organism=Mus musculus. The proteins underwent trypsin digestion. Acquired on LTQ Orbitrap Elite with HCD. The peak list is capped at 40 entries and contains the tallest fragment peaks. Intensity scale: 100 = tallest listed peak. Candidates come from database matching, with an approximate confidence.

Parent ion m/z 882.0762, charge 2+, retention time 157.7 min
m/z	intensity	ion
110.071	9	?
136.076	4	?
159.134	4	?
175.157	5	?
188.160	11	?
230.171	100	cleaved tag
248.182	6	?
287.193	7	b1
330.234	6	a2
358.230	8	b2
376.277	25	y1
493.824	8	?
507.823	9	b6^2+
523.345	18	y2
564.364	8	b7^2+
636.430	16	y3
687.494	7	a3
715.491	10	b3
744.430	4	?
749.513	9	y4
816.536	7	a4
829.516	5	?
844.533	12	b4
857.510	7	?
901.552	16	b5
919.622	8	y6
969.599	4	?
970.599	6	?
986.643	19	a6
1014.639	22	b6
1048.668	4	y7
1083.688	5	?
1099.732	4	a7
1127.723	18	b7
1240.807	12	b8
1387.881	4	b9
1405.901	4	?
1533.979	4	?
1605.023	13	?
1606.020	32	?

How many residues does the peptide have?
10 residues in total.

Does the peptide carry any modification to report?
Yes. To report: a TMT 6/10/11-plex tag on the N-terminus, a TMT 6/10/11-plex tag on K3 and a TMT 6/10/11-plex tag on K10.

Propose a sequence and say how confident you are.
[TMT6plex]-GAK[TMT6plex]EGIILFK[TMT6plex] (99%)

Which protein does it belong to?
Lupus La protein homolog (Ssb, P32067), residues 266 to 275.

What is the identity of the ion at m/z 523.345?
The peak at m/z 523.345 comes from y2, that is, the last 2 residues (FK), charge 1+.